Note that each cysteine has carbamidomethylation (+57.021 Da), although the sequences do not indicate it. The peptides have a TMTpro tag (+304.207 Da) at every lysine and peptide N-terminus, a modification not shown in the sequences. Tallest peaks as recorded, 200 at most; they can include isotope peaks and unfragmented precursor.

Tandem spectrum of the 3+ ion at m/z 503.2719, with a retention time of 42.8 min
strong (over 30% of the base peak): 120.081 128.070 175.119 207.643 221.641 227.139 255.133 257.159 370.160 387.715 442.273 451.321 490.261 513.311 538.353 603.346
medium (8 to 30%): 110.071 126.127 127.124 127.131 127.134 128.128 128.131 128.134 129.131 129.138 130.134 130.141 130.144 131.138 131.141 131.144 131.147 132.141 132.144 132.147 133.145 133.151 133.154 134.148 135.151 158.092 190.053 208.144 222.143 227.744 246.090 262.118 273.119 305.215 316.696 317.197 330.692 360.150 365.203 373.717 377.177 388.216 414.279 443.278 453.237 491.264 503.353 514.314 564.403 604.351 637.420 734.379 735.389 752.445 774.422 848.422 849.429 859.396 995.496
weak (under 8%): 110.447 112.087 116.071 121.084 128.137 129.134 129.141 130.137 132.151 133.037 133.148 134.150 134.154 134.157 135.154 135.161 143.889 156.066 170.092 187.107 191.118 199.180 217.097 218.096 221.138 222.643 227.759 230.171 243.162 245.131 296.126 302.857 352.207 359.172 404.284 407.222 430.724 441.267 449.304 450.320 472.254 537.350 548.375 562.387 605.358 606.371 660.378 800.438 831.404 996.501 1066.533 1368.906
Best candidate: HAFNMLISDR (0.99)
PTMs: only the fixed ones
Intensity explained: 67%
Backbone bonds with an ion: 8 of 9
Protein's organism: Homo sapiens
Neutral mass: 1506.794 Da
Fragment ions: {"110.071": "H immonium", "112.087": "R-NH3 immonium", "120.081": "F immonium", "121.084": "F immonium iso1", "126.127": "reporter", "127.124": "reporter", "127.131": "reporter", "127.134": "reporter", "128.128": "reporter", "128.131": "reporter", "128.134": "reporter", "128.137": "reporter", "129.131": "reporter", "129.134": "reporter", "129.138": "reporter", "129.141": "reporter", "130.134": "reporter", "130.137": "reporter", "130.141": "reporter", "130.144": "reporter", "131.138": "reporter", "131.141": "reporter", "131.144": "reporter", "131.147": "reporter", "132.141": "reporter", "132.144": "reporter", "132.147": "reporter", "132.151": "reporter", "133.145": "reporter", "133.148": "reporter", "133.151": "reporter", "133.154": "reporter", "134.148": "reporter", "134.150": "reporter", "134.154": "reporter", "134.157": "reporter", "135.151": "reporter", "135.154": "reporter", "135.161": "reporter", "158.092": "y1-NH3", "175.119": "y1", "218.096": "int NM-CO", "221.641": "b1^2+", "222.143": "b1^2+ iso1", "222.643": "b1^2+ iso2", "245.131": "int ML", "246.090": "int NM", "257.159": "b2^2+", "262.118": "int FN", "273.119": "y2-NH3", "305.215": "cleaved tag", "330.692": "b3^2+", "359.172": "y3-H2O", "360.150": "y3-NH3", "377.177": "y3", "387.715": "b4^2+", "388.216": "b4^2+ iso1", "414.279": "a1", "442.273": "b1", "443.278": "b1 iso1", "453.237": "b5^2+", "472.254": "y4-H2O", "490.261": "y4", "491.264": "y4 iso1", "513.311": "b2", "514.314": "b2 iso1", "603.346": "y5", "604.351": "y5 iso1", "605.358": "y5 iso2", "660.378": "b3", "734.379": "y6", "735.389": "y6 iso1", "774.422": "b4", "831.404": "y7-NH3", "848.422": "y7", "849.429": "y7 iso1", "995.496": "y8", "996.501": "y8 iso1", "1066.533": "y9"}

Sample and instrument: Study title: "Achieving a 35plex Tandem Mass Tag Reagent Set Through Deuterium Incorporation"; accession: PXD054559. The specimen is from Homo sapiens. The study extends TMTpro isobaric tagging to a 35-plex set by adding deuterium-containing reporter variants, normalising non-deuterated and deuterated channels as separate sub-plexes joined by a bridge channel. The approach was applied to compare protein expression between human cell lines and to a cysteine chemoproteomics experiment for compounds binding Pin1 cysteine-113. Experimental condition: material: cells. Proteolysis was carried out with trypsin. Frag. method: HCD.